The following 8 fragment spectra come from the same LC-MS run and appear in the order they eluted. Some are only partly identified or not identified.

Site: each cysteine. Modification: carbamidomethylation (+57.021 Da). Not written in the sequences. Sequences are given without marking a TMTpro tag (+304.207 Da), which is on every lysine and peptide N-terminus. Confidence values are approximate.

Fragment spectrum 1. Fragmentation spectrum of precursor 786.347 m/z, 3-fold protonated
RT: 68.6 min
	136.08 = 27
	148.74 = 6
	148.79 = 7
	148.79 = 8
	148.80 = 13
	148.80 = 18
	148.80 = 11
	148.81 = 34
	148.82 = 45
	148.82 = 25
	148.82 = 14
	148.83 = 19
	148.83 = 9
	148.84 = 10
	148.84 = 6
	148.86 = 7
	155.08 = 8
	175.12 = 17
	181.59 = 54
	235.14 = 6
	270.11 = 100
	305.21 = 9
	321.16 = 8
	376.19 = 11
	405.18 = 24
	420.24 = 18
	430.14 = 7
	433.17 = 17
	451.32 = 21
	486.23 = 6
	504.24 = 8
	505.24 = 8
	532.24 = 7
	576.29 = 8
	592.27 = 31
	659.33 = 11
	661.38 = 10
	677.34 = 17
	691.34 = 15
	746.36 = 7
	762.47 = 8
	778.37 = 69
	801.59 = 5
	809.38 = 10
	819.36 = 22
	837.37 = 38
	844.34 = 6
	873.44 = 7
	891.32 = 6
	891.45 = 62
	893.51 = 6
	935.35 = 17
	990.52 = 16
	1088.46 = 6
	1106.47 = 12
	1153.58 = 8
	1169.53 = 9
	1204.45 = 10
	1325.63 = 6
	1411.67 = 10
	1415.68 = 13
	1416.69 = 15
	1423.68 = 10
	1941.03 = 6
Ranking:
1. DSS(+79.97)TCPGDYVLSVSENSR (0.50)
2. DS(+79.97)STCPGDYVLSVSENSR (0.35)
3. DSST(+79.97)CPGDYVLSVSENSR (0.15)
Species: Mus musculus
What each peak is for the leading candidate:
136.08	immonium Y
175.12	y1
270.11	PGD internal
305.21	intact tag
376.19	y3
420.24	b1
430.14	CPGD internal
433.17	PGDY internal
505.24	y4
532.24	PGDYV internal
576.29	b3-H3PO4
592.27	y5
677.34	b4-H3PO4
691.34	y6
778.37	y7
837.37	b5-H3PO4
873.44	y8-H2O
891.45	y8
935.35	b5
990.52	y9
1106.47	b8-H3PO4
1153.58	y10
1204.45	b8
1325.63	y12

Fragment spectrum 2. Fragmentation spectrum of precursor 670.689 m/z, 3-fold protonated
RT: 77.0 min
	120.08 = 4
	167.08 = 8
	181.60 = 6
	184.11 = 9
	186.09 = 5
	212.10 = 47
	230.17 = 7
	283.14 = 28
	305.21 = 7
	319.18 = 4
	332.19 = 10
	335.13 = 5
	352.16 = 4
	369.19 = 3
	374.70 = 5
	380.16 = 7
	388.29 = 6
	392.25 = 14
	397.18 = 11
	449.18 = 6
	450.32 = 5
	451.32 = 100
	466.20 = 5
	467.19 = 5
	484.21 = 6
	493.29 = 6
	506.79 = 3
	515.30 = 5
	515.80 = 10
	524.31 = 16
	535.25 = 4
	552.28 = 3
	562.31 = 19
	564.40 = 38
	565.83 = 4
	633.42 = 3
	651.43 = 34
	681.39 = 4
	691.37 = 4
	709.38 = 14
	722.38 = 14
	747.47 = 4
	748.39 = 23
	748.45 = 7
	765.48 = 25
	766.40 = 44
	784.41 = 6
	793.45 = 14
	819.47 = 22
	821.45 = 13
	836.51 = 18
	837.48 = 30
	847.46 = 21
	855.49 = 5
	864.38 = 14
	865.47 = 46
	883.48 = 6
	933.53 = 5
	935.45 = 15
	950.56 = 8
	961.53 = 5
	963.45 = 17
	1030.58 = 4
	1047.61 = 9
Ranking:
1. STS(+79.97)FGVPNANSIK (0.98)
Species: Mus musculus
What each peak is:
120.08	immonium F
184.11	PN-CO internal
186.09	NA internal
212.10	PN internal
283.14	PNA internal
305.21	intact tag
392.25	b1
397.18	PNAN internal
451.32	y1
484.21	PNANS internal
493.29	b2
515.30	y7-H2O++
515.80	y7-NH3++
524.31	y7++
562.31	b3-H3PO4
564.40	y2
633.42	y3-H2O
651.43	y3
709.38	b4-H3PO4
747.47	y4-H2O
748.45	y4-NH3
765.48	y4
766.40	b5-H3PO4
836.51	y5
864.38	b5
865.47	b6-H3PO4
933.53	y6-NH3
935.45	a6
950.56	y6
963.45	b6
1030.58	y7-NH3
1047.61	y7

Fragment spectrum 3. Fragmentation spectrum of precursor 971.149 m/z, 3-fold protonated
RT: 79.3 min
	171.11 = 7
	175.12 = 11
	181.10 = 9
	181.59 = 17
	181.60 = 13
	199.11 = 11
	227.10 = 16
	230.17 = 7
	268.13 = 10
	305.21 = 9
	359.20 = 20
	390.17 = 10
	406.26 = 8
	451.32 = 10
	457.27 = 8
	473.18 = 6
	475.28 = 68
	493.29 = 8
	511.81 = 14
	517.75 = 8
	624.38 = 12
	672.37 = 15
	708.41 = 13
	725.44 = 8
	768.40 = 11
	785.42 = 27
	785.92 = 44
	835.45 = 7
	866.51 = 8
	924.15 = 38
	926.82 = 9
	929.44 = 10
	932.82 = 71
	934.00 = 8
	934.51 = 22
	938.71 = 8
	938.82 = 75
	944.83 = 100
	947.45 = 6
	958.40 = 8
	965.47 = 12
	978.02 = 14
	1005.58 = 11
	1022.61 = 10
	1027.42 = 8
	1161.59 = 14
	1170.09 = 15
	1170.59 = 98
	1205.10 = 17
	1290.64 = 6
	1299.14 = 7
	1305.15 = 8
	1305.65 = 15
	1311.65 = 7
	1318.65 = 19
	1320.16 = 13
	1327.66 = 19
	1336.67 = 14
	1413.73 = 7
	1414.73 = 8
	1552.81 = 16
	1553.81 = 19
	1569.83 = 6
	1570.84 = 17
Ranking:
1. TS(+79.97)PCQSPTVPEYSAPSLPIRPSR (0.90)
Species: Mus musculus
What each peak is:
175.12	y1
305.21	intact tag
359.20	y3
390.17	PEY internal
406.26	b1
473.18	PCQS internal
475.28	b2-H3PO4
511.81	y9++
672.37	y12++
708.41	y6-NH3
725.44	y6
785.42	y14++
785.92	y14++ M+1
934.00	y17++
947.45	b6-H3PO4
958.40	b5
965.47	p-NH3+++
1005.58	y9-NH3
1022.61	y9
1027.42	b6-H2O
1161.59	y21-NH3++
1170.09	y21++
1552.81	y14-NH3
1553.81	y14-NH3 M+1
1569.83	y14

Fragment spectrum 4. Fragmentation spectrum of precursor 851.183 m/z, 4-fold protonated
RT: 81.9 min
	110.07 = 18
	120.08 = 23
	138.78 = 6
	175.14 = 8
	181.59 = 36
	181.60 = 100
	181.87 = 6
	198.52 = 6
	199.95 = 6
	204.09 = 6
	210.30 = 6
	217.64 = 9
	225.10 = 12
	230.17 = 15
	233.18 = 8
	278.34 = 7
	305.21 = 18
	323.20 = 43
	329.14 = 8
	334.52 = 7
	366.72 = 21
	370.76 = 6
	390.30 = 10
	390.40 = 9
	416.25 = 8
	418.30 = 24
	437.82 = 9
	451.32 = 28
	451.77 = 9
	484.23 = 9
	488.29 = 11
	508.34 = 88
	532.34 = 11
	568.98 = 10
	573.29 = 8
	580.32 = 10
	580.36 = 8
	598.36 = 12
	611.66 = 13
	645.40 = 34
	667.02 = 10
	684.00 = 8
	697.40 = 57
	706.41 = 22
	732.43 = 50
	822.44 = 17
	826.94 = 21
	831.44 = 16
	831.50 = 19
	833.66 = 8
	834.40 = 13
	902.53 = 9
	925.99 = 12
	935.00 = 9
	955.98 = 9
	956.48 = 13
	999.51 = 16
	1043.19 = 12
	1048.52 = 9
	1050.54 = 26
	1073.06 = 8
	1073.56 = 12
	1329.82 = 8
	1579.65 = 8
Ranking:
1. INSSGKES(+79.97)PGSSEFFQEAVSHGK (0.98)
Species: Mus musculus
What each peak is:
110.07	immonium H
120.08	immonium F
225.10	SH internal
305.21	intact tag
323.20	y3++
329.14	QEA internal
366.72	y4++
390.30	a1
416.25	y5++
418.30	b1
451.32	y1
451.77	y6++
508.34	y2
532.34	b2
580.32	y8++
598.36	b6++
645.40	y3
697.40	b8-H3PO4++
706.41	b4
732.43	y4
831.50	y5
902.53	y6
925.99	b13-H3PO4++
955.98	y15++
956.48	y15++ M+1
999.51	b14-H3PO4++
1073.06	b15-H3PO4++
1073.56	b15-H3PO4++ M+1

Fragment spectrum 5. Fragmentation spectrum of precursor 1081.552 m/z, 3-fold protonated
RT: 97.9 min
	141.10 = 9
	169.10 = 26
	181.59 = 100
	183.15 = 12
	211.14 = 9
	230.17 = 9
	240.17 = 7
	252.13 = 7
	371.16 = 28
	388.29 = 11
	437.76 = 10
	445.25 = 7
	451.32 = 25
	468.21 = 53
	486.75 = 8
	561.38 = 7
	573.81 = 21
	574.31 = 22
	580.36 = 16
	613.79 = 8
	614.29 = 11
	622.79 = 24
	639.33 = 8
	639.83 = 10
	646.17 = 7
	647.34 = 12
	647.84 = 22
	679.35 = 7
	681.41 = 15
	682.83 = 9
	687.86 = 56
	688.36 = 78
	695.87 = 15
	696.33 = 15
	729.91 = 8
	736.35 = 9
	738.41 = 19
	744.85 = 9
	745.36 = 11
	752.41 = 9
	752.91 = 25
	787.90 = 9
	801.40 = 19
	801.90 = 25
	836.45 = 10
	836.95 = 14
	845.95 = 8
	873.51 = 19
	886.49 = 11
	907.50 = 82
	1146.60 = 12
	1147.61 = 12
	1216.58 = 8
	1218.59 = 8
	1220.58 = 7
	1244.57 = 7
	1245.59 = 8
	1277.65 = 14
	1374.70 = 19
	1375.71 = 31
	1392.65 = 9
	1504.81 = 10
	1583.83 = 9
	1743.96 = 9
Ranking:
1. LTRES(+79.97)GTDFPIPAVPPGTDPETEK (0.60)
2. LTRESGT(+79.97)DFPIPAVPPGTDPETEK (0.20)
3. LT(+79.97)RESGTDFPIPAVPPGTDPETEK (0.20)
Species: Mus musculus
What each peak is for the leading candidate:
252.13	PPG internal
371.16	PGTD internal
445.25	y5-H2O++
451.32	y1
468.21	PPGTD internal
573.81	b8-H3PO4++
574.31	b8-H3PO4++ M+1
580.36	y2
613.79	b8-H2O++
614.29	b8-H2O++ M+1
622.79	b8++
639.33	y9++
639.83	y9++ M+1
647.34	b9-H3PO4++
681.41	y3
687.86	y10++
688.36	y10++ M+1
695.87	b10-H3PO4++
696.33	b9++
744.85	b10++
745.36	b10++ M+1
752.41	b11-H3PO4++
801.40	b11++
801.90	b11++ M+1
836.45	b13-H3PO4++
836.95	b13-H3PO4++ M+1
873.51	b5-H3PO4
907.50	y5
1146.60	b8-H3PO4
1147.61	b8-H3PO4 M+1
1244.57	b8
1245.59	b8 M+1
1277.65	y9
1374.70	y10
1375.71	y10 M+1

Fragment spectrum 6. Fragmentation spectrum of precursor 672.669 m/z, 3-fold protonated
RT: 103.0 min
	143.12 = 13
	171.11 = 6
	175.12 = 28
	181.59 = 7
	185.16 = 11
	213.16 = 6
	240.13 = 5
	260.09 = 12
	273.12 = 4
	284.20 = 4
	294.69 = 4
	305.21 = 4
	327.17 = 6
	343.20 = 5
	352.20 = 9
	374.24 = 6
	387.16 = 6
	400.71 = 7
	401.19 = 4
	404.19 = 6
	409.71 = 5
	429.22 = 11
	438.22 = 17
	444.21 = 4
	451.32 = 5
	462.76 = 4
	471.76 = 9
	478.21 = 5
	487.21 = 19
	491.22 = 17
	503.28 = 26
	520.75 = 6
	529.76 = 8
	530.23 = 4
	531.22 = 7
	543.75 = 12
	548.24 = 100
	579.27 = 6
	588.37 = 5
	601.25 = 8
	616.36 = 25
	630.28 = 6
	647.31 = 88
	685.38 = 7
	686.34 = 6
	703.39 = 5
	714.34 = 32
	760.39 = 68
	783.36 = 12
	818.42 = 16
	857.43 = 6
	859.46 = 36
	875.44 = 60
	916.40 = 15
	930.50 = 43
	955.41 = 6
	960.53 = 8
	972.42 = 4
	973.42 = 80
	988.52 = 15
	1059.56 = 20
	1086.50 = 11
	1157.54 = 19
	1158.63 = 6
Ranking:
1. S(+79.97)ELSDGIAVLVGSNDR (0.99)
Species: Mus musculus
What each peak is:
143.12	GI-CO internal
171.11	GI internal
175.12	y1
185.16	VL-CO internal
213.16	VL internal
260.09	SDG internal
273.12	y2-NH3
284.20	IAV internal
305.21	intact tag
387.16	y3-NH3
404.19	y3
491.22	y4
503.28	b2-H3PO4
530.23	y5-H2O
531.22	y5-NH3
548.24	y5
601.25	b2
616.36	b3-H3PO4
630.28	y6-NH3
647.31	y6
686.34	a3
703.39	b4-H3PO4
714.34	b3
760.39	y7
783.36	b4-H2O
818.42	b5-H3PO4
859.46	y8
875.44	b6-H3PO4
916.40	b5
930.50	y9
955.41	b6-H2O
973.42	b6
988.52	b7-H3PO4
1059.56	b8-H3PO4
1086.50	b7
1157.54	b8
1158.63	b9-H3PO4

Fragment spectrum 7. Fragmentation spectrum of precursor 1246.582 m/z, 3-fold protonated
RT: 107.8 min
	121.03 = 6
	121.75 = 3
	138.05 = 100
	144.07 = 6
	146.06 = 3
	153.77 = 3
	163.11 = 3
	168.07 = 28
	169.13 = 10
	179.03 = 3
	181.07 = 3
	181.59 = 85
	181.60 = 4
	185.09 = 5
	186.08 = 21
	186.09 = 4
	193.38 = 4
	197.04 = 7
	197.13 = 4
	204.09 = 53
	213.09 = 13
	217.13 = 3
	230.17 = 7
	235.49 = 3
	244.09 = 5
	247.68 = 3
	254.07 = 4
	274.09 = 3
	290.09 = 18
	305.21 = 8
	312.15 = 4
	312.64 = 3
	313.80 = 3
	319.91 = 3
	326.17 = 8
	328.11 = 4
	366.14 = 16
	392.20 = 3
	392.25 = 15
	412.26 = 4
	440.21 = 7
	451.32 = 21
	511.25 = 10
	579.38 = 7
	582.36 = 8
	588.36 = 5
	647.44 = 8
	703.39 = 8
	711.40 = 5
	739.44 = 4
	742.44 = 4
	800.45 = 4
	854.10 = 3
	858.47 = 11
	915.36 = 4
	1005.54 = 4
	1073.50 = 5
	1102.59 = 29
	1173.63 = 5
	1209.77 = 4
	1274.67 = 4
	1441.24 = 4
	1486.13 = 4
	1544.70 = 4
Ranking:
1. SPVDES(+79.97)GDEVQDPDVPVENATAPFFEMK (0.90)
What each peak is:
305.21	intact tag
392.25	b1
451.32	y1
582.36	y2
588.36	b3
703.39	b4
711.40	y3
858.47	y4
1005.54	y5
1073.50	b8-H3PO4
1102.59	y6
1173.63	y7
1274.67	y8
1544.70	b12-H3PO4

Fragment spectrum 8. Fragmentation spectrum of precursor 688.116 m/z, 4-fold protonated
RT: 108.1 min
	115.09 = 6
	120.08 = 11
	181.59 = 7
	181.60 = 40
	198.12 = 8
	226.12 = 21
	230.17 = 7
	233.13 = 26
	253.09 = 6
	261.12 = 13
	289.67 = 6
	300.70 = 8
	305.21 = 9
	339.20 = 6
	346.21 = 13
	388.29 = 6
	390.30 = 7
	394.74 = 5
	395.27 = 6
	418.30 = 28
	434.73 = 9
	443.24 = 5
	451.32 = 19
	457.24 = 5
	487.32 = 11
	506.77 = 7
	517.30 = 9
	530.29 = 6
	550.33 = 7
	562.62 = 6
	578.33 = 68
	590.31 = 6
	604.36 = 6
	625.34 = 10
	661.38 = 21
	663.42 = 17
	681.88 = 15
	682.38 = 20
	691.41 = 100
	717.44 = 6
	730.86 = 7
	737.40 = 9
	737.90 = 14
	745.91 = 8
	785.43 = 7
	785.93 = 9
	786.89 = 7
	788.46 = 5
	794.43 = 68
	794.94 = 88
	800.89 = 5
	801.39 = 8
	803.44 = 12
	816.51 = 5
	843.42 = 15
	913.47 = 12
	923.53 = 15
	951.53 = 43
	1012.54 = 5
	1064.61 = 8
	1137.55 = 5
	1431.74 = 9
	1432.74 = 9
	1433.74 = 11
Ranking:
1. LCLPYIPQLTDEDRLS(+79.97)K (0.99)
Species: Mus musculus
What each peak is:
198.12	PQ-CO internal
226.12	PQ internal
233.13	PY-CO internal
261.12	PY internal
305.21	intact tag
339.20	IPQ internal
390.30	a1
395.27	y4-H3PO4++
418.30	b1
451.32	y1
517.30	y6-H3PO4++
550.33	a2
562.62	y11+++
578.33	b2
625.34	y8-H3PO4++
663.42	a3
681.88	y9-H3PO4++
682.38	y9-H3PO4++ M+1
691.41	b3
730.86	y9++
745.91	y10-H3PO4++
788.46	b4
794.43	y11-H3PO4++
794.94	y11-H3PO4++ M+1
843.42	y11++
923.53	a5
951.53	b5
1064.61	b6

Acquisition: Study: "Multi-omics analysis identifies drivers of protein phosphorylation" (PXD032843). Sample organism: Mus musculus. Sample conditions: strain: Collaborative Cross strains (mixed in multiplex); material: heart; treatment: fasted 6 hours; extract: Fe-NTA phosphopeptide enrichment; multiplexed samples: male and female mice of 58 Collaborative Cross strains plus pooled reference. Proteins were digested with trypsin. MS/MS fragmentation: HCD.